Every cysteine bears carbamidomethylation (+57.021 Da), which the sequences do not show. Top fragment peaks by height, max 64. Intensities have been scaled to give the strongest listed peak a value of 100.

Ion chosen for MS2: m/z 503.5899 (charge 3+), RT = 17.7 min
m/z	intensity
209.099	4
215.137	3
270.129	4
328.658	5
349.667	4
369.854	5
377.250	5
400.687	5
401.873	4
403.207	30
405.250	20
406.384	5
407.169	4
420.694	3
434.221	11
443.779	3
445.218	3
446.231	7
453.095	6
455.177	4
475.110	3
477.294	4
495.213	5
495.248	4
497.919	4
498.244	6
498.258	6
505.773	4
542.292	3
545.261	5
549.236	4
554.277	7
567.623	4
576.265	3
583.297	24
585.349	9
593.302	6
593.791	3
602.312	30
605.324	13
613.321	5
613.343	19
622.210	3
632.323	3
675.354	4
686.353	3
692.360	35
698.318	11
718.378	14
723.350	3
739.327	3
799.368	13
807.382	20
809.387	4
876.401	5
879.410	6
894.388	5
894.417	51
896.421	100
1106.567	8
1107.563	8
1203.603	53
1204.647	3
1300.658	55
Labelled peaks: y(4)+ at 446.231, y(5)+ at 583.297, y(6)+ at 698.318, y(6)++ at 349.667, y(7)+ at 799.368, y(8)+ at 896.421, y(10)+ at 1106.567, y(11)+ at 1203.603, y(11)++ at 602.312, y(11)+++ at 401.873, y(12)+ at 1300.658, y(13)++ at 686.353, b(2)+ at 209.099, b(4)+ at 403.207, b(6)+ at 613.343, y(8)-NH3+ at 879.410, y(10)-NH3++ at 545.261, y(11)-H2O++ at 593.302, y(11)-NH3++ at 593.791, a(6)+ at 585.349, prec-NH3+++ at 497.919, internal PPPI at 405.250, prec-NH3+++ isotope at 498.258, y(10)+ isotope at 1107.563
Best candidate: HAPPPIPTDHAAER
Match probability: 99%
PTMs: none
Formula: C66H101N21O20
Monoisotopic mass: 1507.7532 Da
Precursor error: -3.5 ppm
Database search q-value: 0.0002
Specificity: one end was not made by the enzyme
Order not shown by the fragments: P5-I6, A11-R14

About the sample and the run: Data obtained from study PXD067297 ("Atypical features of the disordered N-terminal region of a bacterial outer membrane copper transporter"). The sample originates from Caulobacter vibrioides NA1000. Recorded for this sample: strain: NA1000; medium: PYE. Digestion: trypsin. Acquisition instrument: timsTOF Pro.